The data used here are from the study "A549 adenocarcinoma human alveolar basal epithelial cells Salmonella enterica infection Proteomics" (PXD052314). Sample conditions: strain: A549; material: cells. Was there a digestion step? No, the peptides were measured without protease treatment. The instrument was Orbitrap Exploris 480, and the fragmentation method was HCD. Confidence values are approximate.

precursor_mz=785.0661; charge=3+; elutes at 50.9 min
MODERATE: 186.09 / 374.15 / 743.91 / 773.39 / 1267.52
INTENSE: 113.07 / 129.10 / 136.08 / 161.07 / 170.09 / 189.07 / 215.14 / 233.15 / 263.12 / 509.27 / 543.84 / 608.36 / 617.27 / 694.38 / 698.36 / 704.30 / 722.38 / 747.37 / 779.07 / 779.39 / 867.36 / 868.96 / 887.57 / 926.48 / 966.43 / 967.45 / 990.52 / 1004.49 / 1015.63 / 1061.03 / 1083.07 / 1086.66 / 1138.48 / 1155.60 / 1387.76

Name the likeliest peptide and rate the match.
GMGQKDSYVGDEAQSKRGILTL 99%

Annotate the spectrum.
mz,ion
233.15,y2
887.57,y8
1015.63,y9
1086.66,y10
543.84,y10^2
608.36,y11^2
1387.76,y13
694.38,y13^2
743.91,y14^2
868.96,y16^2
926.48,y17^2
990.52,y18^2
1083.07,y20^2
722.38,y20^3
189.07,b2
374.15,b4
617.27,b6
704.30,b7
867.36,b8
966.43,b9
1138.48,b11
1267.52,b12
1004.49,b19^2
1061.03,b20^2
215.14,y2-H2O
161.07,a2
779.07,prec-H2O^3
779.39,prec-NH3^3
186.09,internal GQ
136.08,immonium Y